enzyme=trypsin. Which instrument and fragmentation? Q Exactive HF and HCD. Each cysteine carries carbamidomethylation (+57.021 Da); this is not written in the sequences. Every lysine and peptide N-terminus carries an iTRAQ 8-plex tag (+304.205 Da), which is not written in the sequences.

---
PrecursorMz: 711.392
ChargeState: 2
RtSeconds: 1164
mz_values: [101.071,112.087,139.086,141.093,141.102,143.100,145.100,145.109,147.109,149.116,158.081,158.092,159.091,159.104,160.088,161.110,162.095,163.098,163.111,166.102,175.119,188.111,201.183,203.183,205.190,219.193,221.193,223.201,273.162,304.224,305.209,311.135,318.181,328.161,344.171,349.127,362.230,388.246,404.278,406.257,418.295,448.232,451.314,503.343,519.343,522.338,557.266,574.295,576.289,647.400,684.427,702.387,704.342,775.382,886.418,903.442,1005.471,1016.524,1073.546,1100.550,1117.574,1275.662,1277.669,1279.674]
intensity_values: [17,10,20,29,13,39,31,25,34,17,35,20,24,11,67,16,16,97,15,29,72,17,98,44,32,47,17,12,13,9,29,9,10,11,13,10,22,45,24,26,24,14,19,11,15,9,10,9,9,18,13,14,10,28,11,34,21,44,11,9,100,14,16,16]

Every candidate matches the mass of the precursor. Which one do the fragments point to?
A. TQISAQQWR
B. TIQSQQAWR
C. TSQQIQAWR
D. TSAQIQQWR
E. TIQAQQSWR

E, sequence TIQAQQSWR.

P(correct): 99%
Assigned peaks:
| m/z | ion |
|---|---|
| 101.071 | imm(Q) |
| 112.087 | imm(R-NH3) |
| 158.092 | y(1)-NH3 |
| 159.091 | imm(W) |
| 175.119 | y(1) |
| 305.209 | cleaved tag |
| 328.161 | internal QAQ |
| 344.171 | y(2)-NH3 |
| 406.257 | b(1) |
| 448.232 | y(3) |
| 519.343 | b(2) |
| 576.289 | y(4) |
| 647.400 | b(3) |
| 702.387 | parent-H2O++ |
| 704.342 | y(5) |
| 775.382 | y(6) |
| 886.418 | y(7)-NH3 |
| 903.442 | y(7) |
| 1016.524 | y(8) |